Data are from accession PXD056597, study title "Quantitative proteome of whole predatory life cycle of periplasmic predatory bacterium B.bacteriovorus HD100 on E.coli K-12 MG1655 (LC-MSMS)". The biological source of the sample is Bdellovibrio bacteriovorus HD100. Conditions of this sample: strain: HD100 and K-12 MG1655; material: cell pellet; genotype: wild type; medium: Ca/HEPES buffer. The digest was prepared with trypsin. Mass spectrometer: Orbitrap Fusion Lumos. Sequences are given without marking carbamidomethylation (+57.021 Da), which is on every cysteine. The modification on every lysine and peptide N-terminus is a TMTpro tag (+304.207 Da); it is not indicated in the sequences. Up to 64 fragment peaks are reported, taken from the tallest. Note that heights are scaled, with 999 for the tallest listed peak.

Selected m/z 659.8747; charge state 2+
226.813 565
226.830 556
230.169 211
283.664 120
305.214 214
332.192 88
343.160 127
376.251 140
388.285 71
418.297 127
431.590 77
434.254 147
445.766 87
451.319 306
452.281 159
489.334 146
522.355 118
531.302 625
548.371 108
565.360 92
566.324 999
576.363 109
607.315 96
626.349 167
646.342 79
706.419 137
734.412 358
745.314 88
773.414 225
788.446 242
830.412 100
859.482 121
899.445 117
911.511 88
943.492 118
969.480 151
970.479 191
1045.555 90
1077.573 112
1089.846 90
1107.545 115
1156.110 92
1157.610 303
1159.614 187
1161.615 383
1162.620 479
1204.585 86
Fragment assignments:
m/z 531.302: y4
m/z 830.412: y7 +SPD
m/z 943.492: y8 +L
m/z 376.251: b1 +A
m/z 489.334: b2 +L
m/z 576.363: b3 +S
m/z 788.446: b5 +PD
m/z 859.482: b6 +A
m/z 1045.555: b7 +W
m/z 548.371: a3
m/z 305.214: whole tag
Top candidate: ALSPDAWVR
Probability: 99%
Modifications: only the fixed ones
Molecular formula: C54[13C]7H96N14[15N]2O16
Precursor mass error: -1.3 ppm
Intensity explained: 21%
Precursor neutral mass: 1317.735 Da